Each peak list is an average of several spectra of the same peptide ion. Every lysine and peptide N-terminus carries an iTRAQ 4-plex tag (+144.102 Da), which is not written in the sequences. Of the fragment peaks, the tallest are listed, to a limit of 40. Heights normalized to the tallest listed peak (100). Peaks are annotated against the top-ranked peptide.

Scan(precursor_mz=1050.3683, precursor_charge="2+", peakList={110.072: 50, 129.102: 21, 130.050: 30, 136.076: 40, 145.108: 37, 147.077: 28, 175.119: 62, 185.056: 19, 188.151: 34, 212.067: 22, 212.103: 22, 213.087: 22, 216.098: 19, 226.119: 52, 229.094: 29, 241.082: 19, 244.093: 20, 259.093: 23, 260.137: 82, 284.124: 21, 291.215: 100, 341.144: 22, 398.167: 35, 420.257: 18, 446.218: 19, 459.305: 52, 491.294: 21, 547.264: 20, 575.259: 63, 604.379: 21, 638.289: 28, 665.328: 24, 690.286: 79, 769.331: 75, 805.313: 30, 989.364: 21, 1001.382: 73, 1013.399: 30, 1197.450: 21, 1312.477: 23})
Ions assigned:
  175.119 y1
  638.289 y5
  769.331 y6
  1013.399 y8
  260.137 b1
  446.218 b2
  575.259 b3
  690.286 b4
  805.313 b5
  1197.450 y10-H3PO4
  1312.477 y11-H3PO4
  989.364 b7-H3PO4
  547.264 a3
  1001.382 p-H3PO4(2+)
  145.108 whole tag
Call: DWEDDS(ph)DEDMSNFDR
Estimated confidence: 99%
Modifications: phosphorylation on S6
Elemental formula: C79[13C]3H115N21[15N]O39PS
Monoisotopic mass: 2098.7221 Da
Matched intensity: 46%
Bonds covered: 9 of 14
Residues whose order the peaks leave open: S6-D7, E8-D9, S11-D14

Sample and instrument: Sample species: Plasmodium falciparum. Method used for fragmentation: HCD.